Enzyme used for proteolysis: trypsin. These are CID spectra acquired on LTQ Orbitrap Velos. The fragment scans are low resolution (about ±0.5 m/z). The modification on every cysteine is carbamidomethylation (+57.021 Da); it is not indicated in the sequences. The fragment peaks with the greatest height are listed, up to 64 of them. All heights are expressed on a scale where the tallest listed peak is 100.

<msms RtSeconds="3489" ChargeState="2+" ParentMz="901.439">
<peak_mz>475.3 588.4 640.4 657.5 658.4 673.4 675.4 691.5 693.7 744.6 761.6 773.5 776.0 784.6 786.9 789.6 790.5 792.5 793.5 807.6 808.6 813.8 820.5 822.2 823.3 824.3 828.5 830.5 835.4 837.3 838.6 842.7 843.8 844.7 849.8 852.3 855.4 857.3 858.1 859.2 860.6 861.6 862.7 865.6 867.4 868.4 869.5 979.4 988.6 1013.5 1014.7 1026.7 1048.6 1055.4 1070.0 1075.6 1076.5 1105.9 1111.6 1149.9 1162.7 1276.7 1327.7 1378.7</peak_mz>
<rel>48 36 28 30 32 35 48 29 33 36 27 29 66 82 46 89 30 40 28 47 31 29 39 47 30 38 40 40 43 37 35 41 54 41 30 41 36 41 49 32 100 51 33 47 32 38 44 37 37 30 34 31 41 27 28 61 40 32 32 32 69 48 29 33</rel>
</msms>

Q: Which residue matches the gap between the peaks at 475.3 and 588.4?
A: For a gap of 113.1, the match is leucine or isoleucine (L/I), with residue mass 113.1.

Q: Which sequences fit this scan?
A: SFYQNSSQANSINLTK (prob. 99%)

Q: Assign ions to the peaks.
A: y8 at 860.6, y7 at 789.6, y14(2+) at 784.6, y11 at 1162.7, y10 at 1075.6, y8 iso1 at 861.6, y15(2+) at 858.1, y4 at 475.3, y12 at 1276.7, y6 at 675.4, y10 iso1 at 1076.5, y9 at 988.6, y5 at 588.4, y7 iso1 at 790.5, b9 at 1013.5, b12 at 1327.7, b5 at 640.4

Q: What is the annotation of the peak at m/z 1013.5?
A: The peak at m/z 1013.5 is assigned to b9, which represents the first 9 residues (SFYQNSSQA), charge 1+.

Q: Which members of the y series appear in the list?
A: y4, y5, y6, y7, y8, y9, y10, y11, y12, y14 and y15.